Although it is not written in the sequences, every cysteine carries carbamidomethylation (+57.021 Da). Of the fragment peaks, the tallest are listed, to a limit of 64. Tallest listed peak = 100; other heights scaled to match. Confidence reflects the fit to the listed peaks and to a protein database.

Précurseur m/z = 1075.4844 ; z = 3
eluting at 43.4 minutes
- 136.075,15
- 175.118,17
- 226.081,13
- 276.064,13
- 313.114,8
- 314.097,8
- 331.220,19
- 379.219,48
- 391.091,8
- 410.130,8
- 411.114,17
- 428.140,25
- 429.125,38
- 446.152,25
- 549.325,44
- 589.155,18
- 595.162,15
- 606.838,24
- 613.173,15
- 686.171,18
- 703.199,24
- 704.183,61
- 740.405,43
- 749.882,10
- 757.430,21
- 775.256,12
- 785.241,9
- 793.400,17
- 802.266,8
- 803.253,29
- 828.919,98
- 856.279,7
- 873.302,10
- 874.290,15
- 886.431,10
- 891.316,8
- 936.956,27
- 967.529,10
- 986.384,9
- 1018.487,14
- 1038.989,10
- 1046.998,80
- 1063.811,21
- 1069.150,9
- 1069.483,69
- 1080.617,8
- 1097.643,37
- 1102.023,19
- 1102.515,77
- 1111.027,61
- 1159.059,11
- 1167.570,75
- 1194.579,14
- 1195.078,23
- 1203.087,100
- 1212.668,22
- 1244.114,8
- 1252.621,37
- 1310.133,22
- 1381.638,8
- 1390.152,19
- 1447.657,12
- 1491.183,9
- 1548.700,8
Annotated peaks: 175.118 y1; 331.220 y2; 757.430 y6; 379.219 y6(2+); 1097.643 y9; 549.325 y9(2+); 1212.668 y10; 606.838 y10(2+); 749.882 y13(2+); 793.400 y14(2+); 828.919 y15(2+); 886.431 y16(2+); 936.956 y17(2+); 1018.487 y18(2+); 1046.998 y19(2+); 1111.027 y20(2+); 1167.570 y21(2+); 1203.087 y22(2+); 1252.621 y23(2+); 1310.133 y24(2+); 1390.152 y25(2+); 1447.657 y26(2+); 1491.183 y27(2+); 1548.700 y28(2+); 446.152 b4; 891.316 b8; 740.405 y6-NH3; 967.529 y8-NH3; 1080.617 y9-NH3; 1102.023 y20-H2O(2+); 1102.515 y20-NH3(2+); 1159.059 y21-NH3(2+); 1194.579 y22-NH3(2+); 1244.114 y23-NH3(2+); 1381.638 y25-NH3(2+); 226.081 b2-H2O; 313.114 b3-H2O; 314.097 b3-NH3; 428.140 b4-H2O; 429.125 b4-NH3; 589.155 b5-NH3; 703.199 b6-H2O; 704.183 b6-NH3; 802.266 b7-H2O; 803.253 b7-NH3; 873.302 b8-H2O; 874.290 b8-NH3; 986.384 b9-H2O; 1069.483 precursor-H2O(3+); 276.064 int. DC; 391.091 int. DCD; 136.075 imm Y; 1195.078 y22-NH3(2+)+i
Rank 1: QN(deam)SDCDVAIQGYTDASGNDDINIPLSERR 95%
Formula: C130H206N40O54S
Calculated monoisotopic mass: 3223.4324 Da
Precursor mass error: -0.3 ppm
Explained intensity: 91%
Bond coverage: 21 of 28
Precursor neutral mass: 3223.431 Da
Order not shown by the fragments: G17-D19, I21-I23, P24-E27

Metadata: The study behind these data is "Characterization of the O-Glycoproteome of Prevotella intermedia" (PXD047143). The sample was sourced from Prevotella intermedia ATCC 25611 = DSM 20706. The proteins had been digested by trypsin. Instrument | Orbitrap Fusion Lumos.